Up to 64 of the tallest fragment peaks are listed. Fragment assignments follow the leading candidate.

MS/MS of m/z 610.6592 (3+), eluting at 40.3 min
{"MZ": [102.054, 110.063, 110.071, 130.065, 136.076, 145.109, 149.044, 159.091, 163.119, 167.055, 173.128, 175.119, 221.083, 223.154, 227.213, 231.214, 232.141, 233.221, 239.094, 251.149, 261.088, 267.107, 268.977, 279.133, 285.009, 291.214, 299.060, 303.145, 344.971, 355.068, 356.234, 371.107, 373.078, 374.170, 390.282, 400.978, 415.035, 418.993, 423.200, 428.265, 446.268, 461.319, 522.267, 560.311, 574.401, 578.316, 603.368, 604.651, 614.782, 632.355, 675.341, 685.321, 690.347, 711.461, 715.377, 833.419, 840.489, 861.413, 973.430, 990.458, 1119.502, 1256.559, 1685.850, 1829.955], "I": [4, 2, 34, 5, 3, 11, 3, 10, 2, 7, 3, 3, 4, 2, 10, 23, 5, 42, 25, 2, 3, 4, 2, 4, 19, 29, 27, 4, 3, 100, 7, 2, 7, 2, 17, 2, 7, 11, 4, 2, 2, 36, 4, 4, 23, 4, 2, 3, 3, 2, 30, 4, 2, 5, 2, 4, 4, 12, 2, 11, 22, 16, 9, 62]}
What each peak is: y1 +K[iTRAQ4plex] 291.214, y2 +V 390.282, y3 +A 461.319, y4 +L 574.401, y5 +H 711.461, y5 2+ 356.234, y6 +E 840.489, y8 2+ +WE 578.316, b1 +[iTRAQ4plex]-S 232.141, b3 +LT 446.268, b4 +N 560.311, b5 +D 675.341, b6 +W 861.413, b7 +E 990.458, b8 +E 1119.502, b9 +H 1256.559, b10 2+ +L 685.321, b3-H2O 428.265, b7-NH3 973.430, a6 833.419, parent-H2O 3+ 604.651, parent 1829.955, imm. E 102.054, imm. H 110.071, imm. W 159.091, cleaved tag 145.109
Rank 1: [iTRAQ4plex]-SLTNDWEEHLAVK[iTRAQ4plex] 0.99
Chemical formula: C76[13C]6H128N20[15N]2O25
Calculated mass: 1828.9563 Da
Matched intensity: 50%
Measured neutral mass: 1828.956 Da

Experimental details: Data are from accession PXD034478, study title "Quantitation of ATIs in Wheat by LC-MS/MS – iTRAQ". Species listed for the study: Triticum aestivum and Triticum turgidum subsp. durum. Flour extracted with 50% 1-propanol/Tris/DTT (total extractable protein), acetone precipitation, trypsin digestion, iTRAQ 4-plex labelling, high-pH RP fractionation into 12 fractions, nanoLC on PepMap C18 with Q Exactive HF DDA. Recorded for this sample: material: wholemeal flour (grain); extract: total extractable protein (50% 1-propanol, Tris-HCl, DTT), tryptic peptides; itraq mix: control cultivar (114, 116) and ATI-silenced line (115, 117). The proteins were cleaved with trypsin. Spectra were acquired on Q Exactive HF.